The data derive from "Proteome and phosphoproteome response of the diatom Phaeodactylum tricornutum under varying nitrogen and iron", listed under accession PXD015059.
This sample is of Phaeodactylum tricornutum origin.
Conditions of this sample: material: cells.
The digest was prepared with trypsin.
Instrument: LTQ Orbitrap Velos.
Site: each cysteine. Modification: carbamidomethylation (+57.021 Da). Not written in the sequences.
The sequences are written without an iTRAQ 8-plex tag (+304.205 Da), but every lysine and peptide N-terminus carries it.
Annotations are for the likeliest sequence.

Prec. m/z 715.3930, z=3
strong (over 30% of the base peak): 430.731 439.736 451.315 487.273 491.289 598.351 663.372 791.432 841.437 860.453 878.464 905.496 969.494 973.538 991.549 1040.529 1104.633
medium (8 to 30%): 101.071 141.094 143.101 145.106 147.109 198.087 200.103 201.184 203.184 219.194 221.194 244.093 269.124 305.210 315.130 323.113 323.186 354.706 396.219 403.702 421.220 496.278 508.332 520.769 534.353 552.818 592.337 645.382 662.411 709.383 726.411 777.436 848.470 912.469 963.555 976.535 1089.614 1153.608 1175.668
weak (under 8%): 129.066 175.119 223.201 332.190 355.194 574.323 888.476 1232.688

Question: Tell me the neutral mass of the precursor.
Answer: It is 2143.157 Da, since (m/z − 1.00728) × 3 gives that value.

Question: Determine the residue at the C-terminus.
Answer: Lysine, K.

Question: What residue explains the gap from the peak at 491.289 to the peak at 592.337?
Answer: gap=101.048; residue=threonine (T); residue mass=101.048

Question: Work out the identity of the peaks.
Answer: imm(Q) at 101.071; int(AG) at 129.066; int(AQ) at 200.103; int(DQ) at 244.093; whole tag at 305.210; int(ADQ) at 315.130; y3-17^2+ at 355.194; y4^2+ at 421.220; y1 at 451.315; b1 at 491.289; y7^2+ at 520.769; y2-64 at 534.353; b2-18 at 574.323; b2 at 592.337; y2 at 598.351; y3-64 at 662.411; b3 at 663.372; p-18^3+ at 709.383; y3 at 726.411; y4-64 at 777.436; b4 at 791.432; y4 at 841.437; y5-64 at 848.470; b5-18 at 860.453; b5 at 878.464; y6-64 at 905.496; y5 at 912.469; a6 at 963.555; y6 at 969.494; b6-18 at 973.538; y7-64 at 976.535; b6 at 991.549; y7 at 1040.529; y8-64 at 1089.614; b7 at 1104.633; y8 at 1153.608; b8 at 1175.668; b9 at 1232.688

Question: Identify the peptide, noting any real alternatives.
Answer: WTAQSLLAGADQM(+15.99)K
Match confidence: 99%